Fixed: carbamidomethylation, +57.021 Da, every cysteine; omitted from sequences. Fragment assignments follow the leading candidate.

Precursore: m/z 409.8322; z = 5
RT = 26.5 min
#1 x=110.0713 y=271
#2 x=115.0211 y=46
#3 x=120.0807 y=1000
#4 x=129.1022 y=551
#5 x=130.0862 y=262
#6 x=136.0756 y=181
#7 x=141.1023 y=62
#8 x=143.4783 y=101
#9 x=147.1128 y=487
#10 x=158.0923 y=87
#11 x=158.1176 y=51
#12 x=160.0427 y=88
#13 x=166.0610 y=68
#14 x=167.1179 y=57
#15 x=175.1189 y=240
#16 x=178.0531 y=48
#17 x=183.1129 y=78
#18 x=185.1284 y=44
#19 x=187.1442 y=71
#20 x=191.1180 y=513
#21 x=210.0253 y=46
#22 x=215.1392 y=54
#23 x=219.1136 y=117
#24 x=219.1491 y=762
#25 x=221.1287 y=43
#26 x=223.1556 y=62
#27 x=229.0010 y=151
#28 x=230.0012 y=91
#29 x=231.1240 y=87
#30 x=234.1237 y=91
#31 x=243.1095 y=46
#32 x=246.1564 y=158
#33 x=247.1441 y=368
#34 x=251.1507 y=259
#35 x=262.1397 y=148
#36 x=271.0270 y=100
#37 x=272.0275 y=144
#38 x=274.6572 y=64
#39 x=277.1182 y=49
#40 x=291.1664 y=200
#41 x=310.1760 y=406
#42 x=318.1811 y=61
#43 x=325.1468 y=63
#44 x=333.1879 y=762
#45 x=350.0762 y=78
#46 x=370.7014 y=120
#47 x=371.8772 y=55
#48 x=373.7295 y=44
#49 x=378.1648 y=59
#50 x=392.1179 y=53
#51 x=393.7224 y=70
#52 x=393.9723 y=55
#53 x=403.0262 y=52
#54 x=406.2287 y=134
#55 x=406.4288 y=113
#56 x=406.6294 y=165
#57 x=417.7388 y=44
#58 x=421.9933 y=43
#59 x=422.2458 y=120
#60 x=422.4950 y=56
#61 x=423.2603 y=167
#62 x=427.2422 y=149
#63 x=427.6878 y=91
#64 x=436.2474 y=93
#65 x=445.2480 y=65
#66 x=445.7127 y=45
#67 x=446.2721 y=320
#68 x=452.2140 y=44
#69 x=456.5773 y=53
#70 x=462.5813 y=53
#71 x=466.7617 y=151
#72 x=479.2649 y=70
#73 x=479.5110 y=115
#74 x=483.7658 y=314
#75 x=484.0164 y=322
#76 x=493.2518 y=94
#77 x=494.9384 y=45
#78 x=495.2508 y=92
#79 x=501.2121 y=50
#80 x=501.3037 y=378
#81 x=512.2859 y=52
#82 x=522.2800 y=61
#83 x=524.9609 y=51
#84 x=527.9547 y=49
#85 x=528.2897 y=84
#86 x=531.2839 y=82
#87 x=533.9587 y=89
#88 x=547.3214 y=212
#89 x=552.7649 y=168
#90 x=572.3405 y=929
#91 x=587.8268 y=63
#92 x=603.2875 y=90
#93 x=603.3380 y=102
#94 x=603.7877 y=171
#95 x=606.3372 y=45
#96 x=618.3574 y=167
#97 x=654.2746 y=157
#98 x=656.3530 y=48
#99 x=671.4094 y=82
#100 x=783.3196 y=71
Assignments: y1 +R = 175.1189 | y2 +A = 246.1564 | y3 +S = 333.1879 | y4 +L = 446.2721 | y5 +T = 547.3214 | y6 +A = 618.3574 | y7^2 +K = 373.7295 | y9^2 +GE = 466.7617 | y10^2 +E = 531.2839 | y11^2 +L = 587.8268 | y12^2 +H = 656.3530 | b2 +LH = 251.1507 | b4 +NQ = 493.2518 | b5 +I = 606.3372 | b7^2 +KH = 436.2474 | b7^3 = 291.1664 | b9^3 +LE = 371.8772 | b14^3 = 533.9587 | y1-NH3 = 158.0923 | y10-H2O^2 = 522.2800 | b7-H2O^2 = 427.2422 | a2 = 223.1556 | parent-H2O^5 = 406.2287 | parent-NH3^5 = 406.4288 | immonium H = 110.0713 | parent-NH3^5+i = 406.6294
Possible identities:
1) LHNQIKHLEGEKATLSAR, probability 0.99
Modifications: none
Elemental formula: C88H149N29O27
Monoisotopic mass: 2044.1178 Da
From protein: Mitotic chromosome and X-chromosome-associated protein mix-1 (mix-1, Q09591)
Location: 425-442
Protein's organism: Caenorhabditis elegans
Neutral mass: 2044.125 Da
Residues the ladder does not order: L1-H2, N3-Q4, G10-E11

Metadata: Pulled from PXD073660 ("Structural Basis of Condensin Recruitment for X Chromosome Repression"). The origin of the sample is Caenorhabditis elegans. Recombinant proteins cross-linked with 0.5 mM BS3, cross-linked bands excised from SDS-PAGE, in-gel trypsin digest; Vanquish Neo with 50 cm µPAC Neo column, 60 min gradient; Orbitrap Ascend DDA, stepped HCD. Recorded for this sample: treatment: BS3 cross-linking; dose: 0.5 mM BS3; extract: in-gel trypsin digest of cross-linked bands. Proteins were cut into peptides with trypsin. Instrument = Orbitrap Ascend.